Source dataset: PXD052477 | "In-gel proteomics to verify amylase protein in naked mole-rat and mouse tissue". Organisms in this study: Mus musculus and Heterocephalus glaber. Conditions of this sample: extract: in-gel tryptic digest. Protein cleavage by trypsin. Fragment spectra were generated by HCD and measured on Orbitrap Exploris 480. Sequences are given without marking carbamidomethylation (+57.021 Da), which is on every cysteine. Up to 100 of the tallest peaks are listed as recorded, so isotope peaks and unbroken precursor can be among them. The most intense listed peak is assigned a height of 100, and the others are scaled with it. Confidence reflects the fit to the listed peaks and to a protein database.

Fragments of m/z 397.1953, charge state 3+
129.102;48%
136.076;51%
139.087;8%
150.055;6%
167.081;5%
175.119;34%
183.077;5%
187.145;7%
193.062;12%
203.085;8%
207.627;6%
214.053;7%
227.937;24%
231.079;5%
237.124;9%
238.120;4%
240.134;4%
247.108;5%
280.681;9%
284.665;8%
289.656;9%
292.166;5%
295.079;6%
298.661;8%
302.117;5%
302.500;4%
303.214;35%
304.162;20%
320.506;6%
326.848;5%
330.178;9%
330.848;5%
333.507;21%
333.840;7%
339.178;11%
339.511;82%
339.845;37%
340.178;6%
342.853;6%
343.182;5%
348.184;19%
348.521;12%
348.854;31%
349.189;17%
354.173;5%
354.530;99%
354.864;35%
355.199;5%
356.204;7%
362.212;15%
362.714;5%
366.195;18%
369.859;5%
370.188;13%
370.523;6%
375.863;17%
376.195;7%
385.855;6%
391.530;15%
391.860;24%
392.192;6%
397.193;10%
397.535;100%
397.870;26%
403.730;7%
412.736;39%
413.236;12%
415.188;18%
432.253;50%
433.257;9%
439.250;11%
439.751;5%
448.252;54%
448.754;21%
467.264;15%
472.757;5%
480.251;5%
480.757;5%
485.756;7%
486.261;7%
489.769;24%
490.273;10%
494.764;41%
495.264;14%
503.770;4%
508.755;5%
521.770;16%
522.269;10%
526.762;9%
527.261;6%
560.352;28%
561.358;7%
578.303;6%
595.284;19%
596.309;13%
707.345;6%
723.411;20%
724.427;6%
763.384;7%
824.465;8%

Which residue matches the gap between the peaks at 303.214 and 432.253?
The difference is 129.039, which corresponds to glutamate (E), residue mass 129.043.

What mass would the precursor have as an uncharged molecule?
1188.564 Da = 3 × (m/z − 1.00728).

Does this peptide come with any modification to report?
Yes, it bears oxidation on M1 and oxidation on M2.

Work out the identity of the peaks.
136.076 [imm. Y] | 175.119 [y1] | 207.627 [y3-H2O++] | 231.079 [b2-CH4SO] | 280.681 [y4++] | 295.079 [b2] | 302.117 [b3-CH4SO] | 303.214 [y2] | 348.184 [y8+++] | 348.521 [y8+++ iso1] | 362.212 [y5++] | 362.714 [y5++ iso1] | 375.863 [precursor-CH4SO+++] | 376.195 [precursor-CH4SO+++ iso1] | 397.193 [precursor+++] | 403.730 [y6-H2O++] | 412.736 [y6++] | 413.236 [y6++ iso1] | 432.253 [y3] | 433.257 [y3 iso1] | 439.250 [y7-H2O++] | 439.751 [y7-H2O++ iso1] | 448.252 [y7++] | 448.754 [y7++ iso1] | 489.769 [y8-CH4SO++] | 490.273 [y8-CH4SO++ iso1] | 521.770 [y8++] | 522.269 [y8++ iso1] | 560.352 [y4] | 561.358 [y4 iso1] | 723.411 [y5] | 824.465 [y6]

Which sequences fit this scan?
1. M(ox)M(ox)ATYKEKR, probability 99%